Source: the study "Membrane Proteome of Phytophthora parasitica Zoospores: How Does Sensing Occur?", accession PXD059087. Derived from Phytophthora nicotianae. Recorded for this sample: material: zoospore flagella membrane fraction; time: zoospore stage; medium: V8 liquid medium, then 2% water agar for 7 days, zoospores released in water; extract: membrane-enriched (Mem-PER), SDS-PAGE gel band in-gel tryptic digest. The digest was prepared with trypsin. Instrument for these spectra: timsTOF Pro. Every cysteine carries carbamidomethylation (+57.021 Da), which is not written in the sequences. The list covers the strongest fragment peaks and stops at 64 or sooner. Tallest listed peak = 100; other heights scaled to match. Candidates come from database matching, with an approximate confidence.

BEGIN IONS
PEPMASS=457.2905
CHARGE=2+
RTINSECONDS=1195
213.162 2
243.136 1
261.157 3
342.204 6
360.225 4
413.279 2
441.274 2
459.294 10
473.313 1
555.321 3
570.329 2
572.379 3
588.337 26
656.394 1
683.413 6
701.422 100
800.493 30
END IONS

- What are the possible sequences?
  IVIEVVNK
Estimated confidence: 0.98

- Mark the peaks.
  261.157  y2+
360.225  y3+
459.294  y4+
588.337  y5+
701.422  y6+
800.493  y7+
213.162  b2+
570.329  y5-H2O+
683.413  y6-H2O+
243.136  int. IE
342.204  int. VIE
441.274  int. VIEV

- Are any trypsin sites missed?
  Missed sites: 0.